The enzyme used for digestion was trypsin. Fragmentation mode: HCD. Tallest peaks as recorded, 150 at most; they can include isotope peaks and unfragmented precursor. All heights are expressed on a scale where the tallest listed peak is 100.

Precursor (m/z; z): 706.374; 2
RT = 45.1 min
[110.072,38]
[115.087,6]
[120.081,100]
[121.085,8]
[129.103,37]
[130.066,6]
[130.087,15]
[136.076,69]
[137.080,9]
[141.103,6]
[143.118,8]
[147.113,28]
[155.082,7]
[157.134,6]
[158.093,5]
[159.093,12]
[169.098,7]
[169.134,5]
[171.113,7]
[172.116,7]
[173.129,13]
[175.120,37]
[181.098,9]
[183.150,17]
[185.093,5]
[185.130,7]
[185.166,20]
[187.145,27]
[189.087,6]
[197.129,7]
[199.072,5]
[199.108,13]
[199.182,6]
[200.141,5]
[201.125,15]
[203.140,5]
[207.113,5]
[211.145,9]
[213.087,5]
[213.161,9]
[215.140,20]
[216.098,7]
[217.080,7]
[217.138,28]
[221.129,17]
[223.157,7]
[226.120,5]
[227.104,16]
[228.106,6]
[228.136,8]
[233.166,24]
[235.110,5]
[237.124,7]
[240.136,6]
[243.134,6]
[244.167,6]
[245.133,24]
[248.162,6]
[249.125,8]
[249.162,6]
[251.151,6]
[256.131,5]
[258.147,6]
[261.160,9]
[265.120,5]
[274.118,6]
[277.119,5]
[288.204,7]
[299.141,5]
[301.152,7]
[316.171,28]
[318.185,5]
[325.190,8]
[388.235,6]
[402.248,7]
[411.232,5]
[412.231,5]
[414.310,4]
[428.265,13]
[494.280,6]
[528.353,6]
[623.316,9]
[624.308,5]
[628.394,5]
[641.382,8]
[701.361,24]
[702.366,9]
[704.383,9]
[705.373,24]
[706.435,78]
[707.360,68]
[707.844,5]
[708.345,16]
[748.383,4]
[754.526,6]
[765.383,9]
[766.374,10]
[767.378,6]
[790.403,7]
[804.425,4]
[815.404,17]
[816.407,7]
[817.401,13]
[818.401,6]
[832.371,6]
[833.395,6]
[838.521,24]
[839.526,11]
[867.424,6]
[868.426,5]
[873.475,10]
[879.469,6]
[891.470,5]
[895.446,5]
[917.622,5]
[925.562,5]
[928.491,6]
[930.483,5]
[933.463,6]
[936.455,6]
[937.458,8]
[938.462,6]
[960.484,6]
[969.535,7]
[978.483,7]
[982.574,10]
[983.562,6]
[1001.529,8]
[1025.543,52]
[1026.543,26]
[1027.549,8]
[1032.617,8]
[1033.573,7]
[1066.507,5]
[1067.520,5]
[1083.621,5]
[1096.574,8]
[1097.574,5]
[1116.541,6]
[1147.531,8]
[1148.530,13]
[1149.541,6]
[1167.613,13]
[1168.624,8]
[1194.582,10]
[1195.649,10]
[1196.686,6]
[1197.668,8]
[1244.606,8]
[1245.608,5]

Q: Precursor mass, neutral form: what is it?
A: 1410.733 Da, the result of (m/z minus 1.00728) times 2.

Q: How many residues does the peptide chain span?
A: Peptide length = 13 residues.

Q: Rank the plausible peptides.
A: MLAAPINPSDINR, probability 99%

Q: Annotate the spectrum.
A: 1025.54 (y(9)), 175.12 (y(1)), 217.14 (a(2)), 316.17 (b(3)), 1026.54 (y(9) isotope), 701.36 (y(6)), 245.13 (b(2)), 815.40 (y(7)), 1167.61 (y(11)), 702.37 (y(6) isotope), 1096.57 (y(10)), 1168.62 (y(11) isotope), 1027.55 (y(9) 2nd isotope), 402.25 (y(3)), 816.41 (y(7) isotope), 928.49 (y(8)), 158.09 (y(1)-NH3), 1097.57 (y(10) isotope)
Probable co-eluting peptide: GSFETVHIQDALGHEFATR, charge 3, m/z 705.68; its peaks: 623.32 (y(5)), 817.40 (y(7)), 930.48 (y(8)), 1116.54 (y(10)), 1244.61 (y(11))